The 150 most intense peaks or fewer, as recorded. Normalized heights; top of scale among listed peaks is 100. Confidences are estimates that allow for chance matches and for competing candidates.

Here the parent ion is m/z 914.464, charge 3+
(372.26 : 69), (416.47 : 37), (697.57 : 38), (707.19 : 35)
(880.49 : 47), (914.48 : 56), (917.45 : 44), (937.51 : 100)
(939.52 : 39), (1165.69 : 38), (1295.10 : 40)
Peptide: ERIPEALAGPPNDFGLFLSDDDPKK
Probability correct: 60%
Precursor neutral mass: 2740.370 Da
Annotation:
m/z 937.51: b9
m/z 372.26: y3
m/z 880.49: b8
m/z 917.45: y8

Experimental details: The sample analysed here came from Mus musculus. The protease used was trypsin. Instrument: Orbitrap Exploris 480, HCD.